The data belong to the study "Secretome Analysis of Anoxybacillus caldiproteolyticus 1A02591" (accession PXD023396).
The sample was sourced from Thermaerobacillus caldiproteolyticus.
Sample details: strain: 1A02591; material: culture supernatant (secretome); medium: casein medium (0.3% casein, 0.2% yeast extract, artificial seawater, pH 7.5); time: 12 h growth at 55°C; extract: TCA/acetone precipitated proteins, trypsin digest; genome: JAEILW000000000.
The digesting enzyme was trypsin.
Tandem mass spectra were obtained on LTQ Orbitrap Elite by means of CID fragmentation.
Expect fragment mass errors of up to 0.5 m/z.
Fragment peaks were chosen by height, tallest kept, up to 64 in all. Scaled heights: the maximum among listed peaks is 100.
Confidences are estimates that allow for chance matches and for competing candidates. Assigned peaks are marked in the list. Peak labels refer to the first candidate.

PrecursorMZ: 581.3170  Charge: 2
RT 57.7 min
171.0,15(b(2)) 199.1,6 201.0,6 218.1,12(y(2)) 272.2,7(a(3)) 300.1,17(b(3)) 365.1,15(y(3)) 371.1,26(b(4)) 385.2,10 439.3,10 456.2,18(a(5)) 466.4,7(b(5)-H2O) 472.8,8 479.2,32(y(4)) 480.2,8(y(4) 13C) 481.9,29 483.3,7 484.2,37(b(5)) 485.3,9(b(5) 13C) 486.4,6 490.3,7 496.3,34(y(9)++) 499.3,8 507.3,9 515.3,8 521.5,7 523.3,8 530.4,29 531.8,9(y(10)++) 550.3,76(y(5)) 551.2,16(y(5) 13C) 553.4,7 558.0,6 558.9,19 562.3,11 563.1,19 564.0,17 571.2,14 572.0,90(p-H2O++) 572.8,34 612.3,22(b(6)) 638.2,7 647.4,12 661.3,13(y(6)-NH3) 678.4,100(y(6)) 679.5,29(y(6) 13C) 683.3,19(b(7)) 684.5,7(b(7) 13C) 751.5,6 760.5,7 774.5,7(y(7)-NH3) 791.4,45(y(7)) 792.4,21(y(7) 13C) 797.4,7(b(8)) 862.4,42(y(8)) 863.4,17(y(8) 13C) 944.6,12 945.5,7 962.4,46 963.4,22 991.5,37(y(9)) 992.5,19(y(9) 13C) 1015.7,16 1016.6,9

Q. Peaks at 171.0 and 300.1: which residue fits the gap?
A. Spacing 129.1 -> glutamate (E), residue mass 129.0.

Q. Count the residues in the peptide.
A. Its length is 11 residues.

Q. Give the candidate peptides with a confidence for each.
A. VAEALQANFAK, 0.99

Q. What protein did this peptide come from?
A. Peptide/nickel transport system substrate-binding protein (HNR31_003347, A0A7V9Z9G4), residues 390 to 400.

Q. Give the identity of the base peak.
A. The ion observed at m/z 678.4 is y(6). It represents the last 6 residues (QANFAK), charge 1+.

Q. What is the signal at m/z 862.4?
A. The m/z 862.4 peak is y(8), meaning the last 8 residues (ALQANFAK), charge 1+.

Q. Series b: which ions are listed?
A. b2, b3, b4, b5, b6, b7 and b8.